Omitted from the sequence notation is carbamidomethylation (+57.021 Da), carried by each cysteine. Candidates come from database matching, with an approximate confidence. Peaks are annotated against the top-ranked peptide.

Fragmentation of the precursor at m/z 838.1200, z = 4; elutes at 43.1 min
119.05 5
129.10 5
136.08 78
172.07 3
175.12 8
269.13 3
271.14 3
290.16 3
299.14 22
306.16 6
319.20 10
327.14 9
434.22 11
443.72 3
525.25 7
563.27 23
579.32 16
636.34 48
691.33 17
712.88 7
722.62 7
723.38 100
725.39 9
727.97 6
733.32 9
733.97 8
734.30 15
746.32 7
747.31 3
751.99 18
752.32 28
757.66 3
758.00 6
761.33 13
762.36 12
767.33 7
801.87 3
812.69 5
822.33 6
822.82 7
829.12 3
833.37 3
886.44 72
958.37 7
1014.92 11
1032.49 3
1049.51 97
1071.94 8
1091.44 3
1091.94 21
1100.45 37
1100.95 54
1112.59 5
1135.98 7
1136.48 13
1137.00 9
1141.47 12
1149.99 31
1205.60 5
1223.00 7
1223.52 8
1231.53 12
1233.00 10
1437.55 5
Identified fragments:
* 723.38 = y7
* 1049.51 = y9
* 136.08 = Imm-Y
* 886.44 = y8
* 636.34 = y6
* 299.14 = int YY-CO
* 579.32 = y5
* 319.20 = y3
* 327.14 = int YY
* 525.25 = y9 2+
* 129.10 = y1-H2O
* 1205.60 = y11
* 271.14 = int NGV
* 1032.49 = y9-NH3
* 172.07 = int NG
* 290.16 = y5 2+
* 443.72 = y8 2+
Plausible peptides:
1. (ac)-EDQSGWWFNRCHSANLNGVYYSGPYTAK | good, 90%
Modifications: acetylation on the N-terminus
Calculated mass: 3348.4683 Da
Matched intensity: 48%
Bond coverage: 7 of 27
From protein: Fibrinogen-like protein 1 (FGL1, Q08830)
Location: 251-278
Organism: Homo sapiens
Measured neutral mass: 3348.451 Da

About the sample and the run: The sample material stems from Homo sapiens. Dissociation method: HCD.